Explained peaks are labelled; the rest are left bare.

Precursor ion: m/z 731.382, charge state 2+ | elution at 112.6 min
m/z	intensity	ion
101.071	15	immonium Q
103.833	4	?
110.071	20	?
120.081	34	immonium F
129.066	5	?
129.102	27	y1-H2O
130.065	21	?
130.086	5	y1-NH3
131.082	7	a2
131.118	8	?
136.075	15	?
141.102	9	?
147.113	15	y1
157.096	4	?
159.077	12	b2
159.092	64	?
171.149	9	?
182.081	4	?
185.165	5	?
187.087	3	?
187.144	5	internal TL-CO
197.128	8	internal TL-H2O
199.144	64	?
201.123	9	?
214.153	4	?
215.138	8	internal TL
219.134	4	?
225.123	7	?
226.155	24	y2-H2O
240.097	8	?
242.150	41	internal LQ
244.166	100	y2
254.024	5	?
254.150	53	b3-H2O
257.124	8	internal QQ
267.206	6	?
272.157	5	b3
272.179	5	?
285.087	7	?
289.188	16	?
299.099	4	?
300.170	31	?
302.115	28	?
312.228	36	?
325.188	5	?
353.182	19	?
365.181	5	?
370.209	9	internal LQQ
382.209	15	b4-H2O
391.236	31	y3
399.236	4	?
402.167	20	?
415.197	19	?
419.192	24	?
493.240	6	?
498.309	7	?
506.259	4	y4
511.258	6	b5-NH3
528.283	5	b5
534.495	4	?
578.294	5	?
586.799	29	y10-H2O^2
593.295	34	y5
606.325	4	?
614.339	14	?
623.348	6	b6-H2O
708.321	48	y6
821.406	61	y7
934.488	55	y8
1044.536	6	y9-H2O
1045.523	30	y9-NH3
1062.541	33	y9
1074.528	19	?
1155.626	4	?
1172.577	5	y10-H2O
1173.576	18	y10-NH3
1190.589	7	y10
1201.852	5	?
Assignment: GTLQQLLDSDFPK
ID confidence: 99%
Modifications: none | Calculated monoisotopic mass: 1460.7511 Da | Matched intensity: 57% | Cleavages seen: 11 of 12 | Protein: Uncharacterized protein (NEMVEDRAFT_v1g242082, A7S0Z4) | Residues: 280-292 | Precursor neutral mass: 1460.749 Da | Order not shown by the fragments: G1-T2

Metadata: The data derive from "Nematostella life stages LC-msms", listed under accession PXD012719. organism=Nematostella vectensis. Digest: trypsin. MS instrument: Q Exactive | fragmentation: HCD.